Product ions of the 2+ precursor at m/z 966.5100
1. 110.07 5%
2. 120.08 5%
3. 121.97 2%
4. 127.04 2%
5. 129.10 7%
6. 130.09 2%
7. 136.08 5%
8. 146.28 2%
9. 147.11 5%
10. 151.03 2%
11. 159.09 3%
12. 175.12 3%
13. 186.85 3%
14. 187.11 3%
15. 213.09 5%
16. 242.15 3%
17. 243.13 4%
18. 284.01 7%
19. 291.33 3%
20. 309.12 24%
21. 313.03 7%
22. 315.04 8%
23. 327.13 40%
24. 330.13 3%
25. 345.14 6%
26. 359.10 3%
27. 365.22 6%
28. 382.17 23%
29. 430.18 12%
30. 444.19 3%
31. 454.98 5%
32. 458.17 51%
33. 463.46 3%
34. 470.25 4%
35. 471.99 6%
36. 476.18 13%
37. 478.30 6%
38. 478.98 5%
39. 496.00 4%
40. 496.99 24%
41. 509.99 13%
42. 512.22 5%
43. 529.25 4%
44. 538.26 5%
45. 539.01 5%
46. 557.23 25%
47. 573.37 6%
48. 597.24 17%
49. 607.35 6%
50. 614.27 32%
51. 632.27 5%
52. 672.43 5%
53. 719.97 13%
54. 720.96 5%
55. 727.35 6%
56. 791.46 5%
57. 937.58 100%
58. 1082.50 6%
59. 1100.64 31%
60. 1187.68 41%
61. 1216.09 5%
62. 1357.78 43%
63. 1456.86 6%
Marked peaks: 129.10 = y1-H2O | 130.09 = y1-NH3 | 136.08 = imm Y | 147.11 = y1 | 213.09 = b2-H2O | 243.13 = IE internal | 327.13 = b3-H2O | 345.14 = b3 | 365.22 = PPAV internal | 458.17 = b4-H2O | 476.18 = b4 | 478.30 = PPAVI internal | 557.23 = b5-H2O | 573.37 = y5 | 607.35 = PPAVIE internal | 614.27 = b6-H2O | 632.27 = b6 | 672.43 = y6 | 727.35 = b7-H2O | 937.58 = y9 | 1100.64 = y10 | 1187.68 = y11 | 1357.78 = y13 | 1456.86 = y14
Candidate: (ac)-TSNMVGLSYPPAVIEALK (confidence 99%)
Modified residues: acetylation on the N-terminus | Calculated mass: 1931.0074 Da | Precursor error: -1.0 ppm | Backbone bonds with an ion: 10 of 17 | Species: Homo sapiens | Order not shown by the fragments: T1-N3, P10-A12, I14-L17

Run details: The specimen is from Homo sapiens. Cleaved with trypsin. These are HCD spectra.